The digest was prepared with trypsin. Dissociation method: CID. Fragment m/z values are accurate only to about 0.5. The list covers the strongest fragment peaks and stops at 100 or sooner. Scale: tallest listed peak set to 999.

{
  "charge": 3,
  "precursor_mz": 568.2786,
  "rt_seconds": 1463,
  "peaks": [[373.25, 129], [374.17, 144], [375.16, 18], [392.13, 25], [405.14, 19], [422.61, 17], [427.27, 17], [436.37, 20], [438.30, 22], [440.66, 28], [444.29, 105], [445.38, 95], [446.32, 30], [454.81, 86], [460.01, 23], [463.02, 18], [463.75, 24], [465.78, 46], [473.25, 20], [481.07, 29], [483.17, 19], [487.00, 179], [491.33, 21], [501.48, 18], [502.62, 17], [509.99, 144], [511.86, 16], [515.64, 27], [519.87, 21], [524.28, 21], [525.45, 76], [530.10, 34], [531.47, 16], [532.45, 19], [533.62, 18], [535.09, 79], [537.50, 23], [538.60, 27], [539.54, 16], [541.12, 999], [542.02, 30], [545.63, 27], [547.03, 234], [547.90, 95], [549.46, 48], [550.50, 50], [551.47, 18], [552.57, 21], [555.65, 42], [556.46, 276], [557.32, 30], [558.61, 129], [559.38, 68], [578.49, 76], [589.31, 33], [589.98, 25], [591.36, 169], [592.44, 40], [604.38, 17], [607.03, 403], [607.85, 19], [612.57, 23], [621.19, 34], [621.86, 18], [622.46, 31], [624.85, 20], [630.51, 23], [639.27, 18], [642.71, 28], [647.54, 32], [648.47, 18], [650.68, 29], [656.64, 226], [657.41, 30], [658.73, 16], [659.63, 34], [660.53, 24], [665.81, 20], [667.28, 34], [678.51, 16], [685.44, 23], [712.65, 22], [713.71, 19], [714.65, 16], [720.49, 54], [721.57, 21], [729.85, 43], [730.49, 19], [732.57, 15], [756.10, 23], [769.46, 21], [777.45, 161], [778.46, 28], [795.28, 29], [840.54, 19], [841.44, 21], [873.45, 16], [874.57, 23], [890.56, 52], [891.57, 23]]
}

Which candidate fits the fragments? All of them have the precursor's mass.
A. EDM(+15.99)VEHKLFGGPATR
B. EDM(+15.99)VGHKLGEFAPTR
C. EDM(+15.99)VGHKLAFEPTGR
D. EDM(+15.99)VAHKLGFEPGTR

Result: B, EDM(+15.99)VGHKLGEFAPTR.

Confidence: 0.99
Matched peaks: y3 +PTR (373.25) | y4 +A (444.29) | y5 +F (591.36) | y6 +E (720.49) | y7 +G (777.45) | y8 +L (890.56) | y9++ +K (509.99) | y11++ +GH (607.03) | y12++ +V (656.64) | y13+++ +M(+15.99) (487.00) | b3 +EDM(+15.99) (392.13) | b3-H2O (374.17) | b6-H2O (667.28) | b8-H2O++ (454.81) | b3-H2O iso1 (375.16) | y5 iso1 (592.44) | y6 iso1 (721.57) | y8 iso1 (891.57)